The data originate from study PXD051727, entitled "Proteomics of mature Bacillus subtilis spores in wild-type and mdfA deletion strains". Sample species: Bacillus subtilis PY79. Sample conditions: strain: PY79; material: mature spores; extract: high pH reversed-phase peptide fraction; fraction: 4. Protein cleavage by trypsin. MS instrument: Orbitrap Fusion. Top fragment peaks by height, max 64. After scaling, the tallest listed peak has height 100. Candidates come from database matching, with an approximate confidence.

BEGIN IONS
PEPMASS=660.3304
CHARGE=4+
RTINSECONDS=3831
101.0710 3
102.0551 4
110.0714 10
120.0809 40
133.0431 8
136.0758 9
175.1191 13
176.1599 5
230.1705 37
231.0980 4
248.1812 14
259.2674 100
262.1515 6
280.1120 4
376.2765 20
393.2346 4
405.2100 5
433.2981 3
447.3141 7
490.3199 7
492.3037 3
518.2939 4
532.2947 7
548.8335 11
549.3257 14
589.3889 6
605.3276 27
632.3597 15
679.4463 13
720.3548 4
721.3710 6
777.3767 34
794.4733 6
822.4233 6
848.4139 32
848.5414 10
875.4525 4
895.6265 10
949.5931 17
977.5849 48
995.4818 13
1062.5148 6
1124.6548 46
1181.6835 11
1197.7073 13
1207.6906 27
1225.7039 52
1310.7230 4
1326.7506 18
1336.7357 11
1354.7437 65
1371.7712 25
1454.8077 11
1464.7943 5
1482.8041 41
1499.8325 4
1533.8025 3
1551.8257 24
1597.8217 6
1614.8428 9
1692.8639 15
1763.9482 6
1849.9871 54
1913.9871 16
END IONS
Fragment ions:
m/z 1354.7437: b(7)
m/z 1225.7039: b(6)
m/z 977.5849: b(4)
m/z 1124.6548: b(5)
m/z 1482.8041: b(8)
m/z 120.0809: imm(F)
m/z 230.1705: tag ion
m/z 777.3767: y(7)
m/z 848.4139: y(8)
m/z 605.3276: y(5)
m/z 1207.6906: b(6)-H2O
m/z 1326.7506: a(7)
m/z 949.5931: a(4)
m/z 1197.7073: a(6)
m/z 175.1191: y(1)
m/z 995.4818: y(9)
m/z 1336.7357: b(7)-H2O
m/z 1454.8077: a(8)
m/z 848.5414: b(3)
m/z 133.0431: imm(C(cam))
m/z 405.2100: y(3)
m/z 1464.7943: b(8)-H2O
m/z 518.2939: y(4)
m/z 231.0980: TE internal
m/z 720.3548: y(6)
m/z 102.0551: imm(E)
m/z 101.0710: imm(Q)
Putative peptide: (tmt)-K(tmt)FNEFTEQC(cam)FAGN(deam)SLTER selected as M+1
How sure: 0.90
PTMs: a TMT 6/10/11-plex tag on the N-terminus, a TMT 6/10/11-plex tag on K1, carbamidomethylation on C9 and deamidation on N13; Chemical formula: C110[13C]8H179N27[15N]2O37S; Theoretical neutral mass: 2636.2946 Da; Bonds covered: 14 of 17; Order not shown by the fragments: K1-N3, T16-E17